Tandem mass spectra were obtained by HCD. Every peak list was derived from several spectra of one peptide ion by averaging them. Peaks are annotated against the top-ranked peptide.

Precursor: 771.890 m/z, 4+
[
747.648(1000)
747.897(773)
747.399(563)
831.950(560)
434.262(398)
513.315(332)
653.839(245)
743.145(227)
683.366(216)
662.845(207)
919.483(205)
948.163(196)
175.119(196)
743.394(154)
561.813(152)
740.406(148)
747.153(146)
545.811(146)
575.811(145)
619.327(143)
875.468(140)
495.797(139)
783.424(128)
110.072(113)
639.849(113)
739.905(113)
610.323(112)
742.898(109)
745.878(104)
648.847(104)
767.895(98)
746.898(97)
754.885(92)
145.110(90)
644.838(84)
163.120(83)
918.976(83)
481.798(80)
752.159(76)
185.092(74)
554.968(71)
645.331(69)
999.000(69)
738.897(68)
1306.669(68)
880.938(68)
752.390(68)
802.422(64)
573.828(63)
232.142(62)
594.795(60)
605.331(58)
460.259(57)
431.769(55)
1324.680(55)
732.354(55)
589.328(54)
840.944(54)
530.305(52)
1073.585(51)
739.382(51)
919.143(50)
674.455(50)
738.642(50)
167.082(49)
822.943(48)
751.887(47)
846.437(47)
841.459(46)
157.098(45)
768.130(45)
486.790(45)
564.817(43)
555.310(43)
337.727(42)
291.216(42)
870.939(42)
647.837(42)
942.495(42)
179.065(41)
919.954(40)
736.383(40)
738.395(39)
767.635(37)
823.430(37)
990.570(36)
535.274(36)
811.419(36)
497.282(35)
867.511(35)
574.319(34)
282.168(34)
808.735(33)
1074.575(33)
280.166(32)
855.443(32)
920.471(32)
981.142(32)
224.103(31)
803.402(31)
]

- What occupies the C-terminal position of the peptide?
  R, arginine.

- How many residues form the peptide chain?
  The peptide has 26 residues.

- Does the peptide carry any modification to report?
  Yes, it bears an iTRAQ 4-plex tag on the N-terminus, an iTRAQ 4-plex tag on K4, carbamidomethylation on C8 and phosphorylation on S19.

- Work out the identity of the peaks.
  - 145.110: whole tag
- 157.098: int. SP-CO
- 167.082: int. SP-H2O
- 175.119: y1
- 185.092: int. SP
- 232.142: b1
- 337.727: b4²⁺
- 431.769: b6²⁺
- 434.262: y7²⁺
- 486.790: b7-H2O²⁺
- 495.797: b7²⁺
- 497.282: y9-H3PO4²⁺
- 513.315: y4
- 545.811: y10-H3PO4²⁺
- 575.811: b8²⁺
- 589.328: y11-H3PO4²⁺
- 594.795: y10²⁺
- 610.323: b9-H2O²⁺
- 619.327: b9²⁺
- 639.849: y12-H3PO4²⁺
- 653.839: b10-H2O²⁺
- 662.845: b10²⁺
- 683.366: y13-H3PO4²⁺
- 732.354: y13²⁺
- 739.905: y14-H3PO4²⁺
- 740.406: y14-H3PO4²⁺ isotope
- 745.878: b12-H2O²⁺
- 747.399: parent-H3PO4⁴⁺
- 747.648: parent-H3PO4⁴⁺ isotope
- 747.897: parent-H3PO4⁴⁺ 2nd isotope
- 754.885: b12²⁺
- 767.635: parent-NH3⁴⁺
- 767.895: parent-NH3⁴⁺ isotope
- 783.424: y15-H3PO4²⁺
- 802.422: b13-H2O²⁺
- 811.419: b13²⁺
- 831.950: y16-H3PO4²⁺
- 846.437: b14-NH3²⁺
- 867.511: y7
- 875.468: y17-H3PO4²⁺
- 880.938: y16²⁺
- 918.976: y18-H3PO4²⁺
- 999.000: y19-H3PO4²⁺
- 1306.669: b10-H2O
- 1324.680: b10

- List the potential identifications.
  #1 [iTRAQ4plex]-SGLK[iTRAQ4plex]TSQC[Carbamidomethyl]SSPSLSTSPGS[Phospho]PTRPQIR	99%